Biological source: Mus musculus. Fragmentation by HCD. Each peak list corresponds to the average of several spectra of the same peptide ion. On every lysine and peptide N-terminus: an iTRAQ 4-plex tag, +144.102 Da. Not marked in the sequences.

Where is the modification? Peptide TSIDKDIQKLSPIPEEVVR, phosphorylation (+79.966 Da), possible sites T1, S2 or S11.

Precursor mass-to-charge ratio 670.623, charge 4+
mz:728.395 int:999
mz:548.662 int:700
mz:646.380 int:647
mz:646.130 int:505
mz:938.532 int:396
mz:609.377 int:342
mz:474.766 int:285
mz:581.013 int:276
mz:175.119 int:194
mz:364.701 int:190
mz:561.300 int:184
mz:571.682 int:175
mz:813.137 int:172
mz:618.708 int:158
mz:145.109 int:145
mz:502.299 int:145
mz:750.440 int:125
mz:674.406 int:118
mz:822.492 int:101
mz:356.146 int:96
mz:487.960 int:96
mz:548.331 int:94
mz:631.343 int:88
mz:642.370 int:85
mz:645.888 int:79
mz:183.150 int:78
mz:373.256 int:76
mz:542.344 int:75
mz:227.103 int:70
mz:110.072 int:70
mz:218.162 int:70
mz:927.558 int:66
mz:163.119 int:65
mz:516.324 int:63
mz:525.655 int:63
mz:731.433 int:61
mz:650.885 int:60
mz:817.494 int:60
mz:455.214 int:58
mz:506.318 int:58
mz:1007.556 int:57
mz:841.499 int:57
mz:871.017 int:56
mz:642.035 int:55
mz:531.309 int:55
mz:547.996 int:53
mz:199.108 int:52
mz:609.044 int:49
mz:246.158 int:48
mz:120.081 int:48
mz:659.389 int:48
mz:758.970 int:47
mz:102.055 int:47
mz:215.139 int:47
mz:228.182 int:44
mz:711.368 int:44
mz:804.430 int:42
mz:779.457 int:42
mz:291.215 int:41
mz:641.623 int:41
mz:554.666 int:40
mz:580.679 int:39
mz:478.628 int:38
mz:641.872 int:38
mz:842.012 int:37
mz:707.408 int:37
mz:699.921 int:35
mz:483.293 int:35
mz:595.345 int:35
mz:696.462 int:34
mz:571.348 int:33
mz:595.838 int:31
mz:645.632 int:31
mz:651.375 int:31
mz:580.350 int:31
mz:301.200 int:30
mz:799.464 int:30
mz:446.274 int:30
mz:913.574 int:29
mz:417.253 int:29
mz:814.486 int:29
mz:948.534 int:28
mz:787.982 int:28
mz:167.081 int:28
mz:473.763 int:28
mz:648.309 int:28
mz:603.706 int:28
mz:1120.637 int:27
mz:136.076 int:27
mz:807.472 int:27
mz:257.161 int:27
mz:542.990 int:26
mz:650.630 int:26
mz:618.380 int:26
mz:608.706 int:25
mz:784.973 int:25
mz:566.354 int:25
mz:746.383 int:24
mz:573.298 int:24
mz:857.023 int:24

Checked against b6²⁺ at 474.766, b9³⁺ at 487.960 and b10³⁺ at 525.655: S11 fits, no fit for S2. Putting the modification on S11 matches b6²⁺ at 474.766, b9³⁺ at 487.960 and b10³⁺ at 525.655; putting it on T1 does not. The modification resides on S11; written in full, TSIDKDIQKLS(ph)PIPEEVVR.

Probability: 99%
Labelled peaks:
y1 +R: 175.119
y3 +VV: 373.256
y4 +E: 502.299
y5 +E: 631.343
y6 +P: 728.395
y6²⁺: 364.701
y8 +PI: 938.532
b1 +T: 246.158
b3 +SI: 446.274
b4 +D: 561.300
b5²⁺ +K: 417.253
b6 +D: 948.534
b6²⁺: 474.766
b7²⁺ +I: 531.309
b9²⁺ +QK: 731.433
b9³⁺: 487.960
b10²⁺ +L: 787.982
b10³⁺: 525.655
y2-NH3: 257.161
y6-NH3: 711.368
y9-H3PO4: 1007.556
y10-H3PO4: 1120.637
y13-H3PO4²⁺: 817.494
b11-H3PO4²⁺: 822.492
b12-H3PO4²⁺: 871.017
b13-H3PO4²⁺: 927.558
a1: 218.162
prec-H3PO4⁴⁺: 646.130
internal PE-CO: 199.108
internal PE: 227.103
internal PEE: 356.146
internal PEEV: 455.214
imm. E: 102.055
cleaved tag: 145.109
prec-H3PO4⁴⁺ iso1: 646.380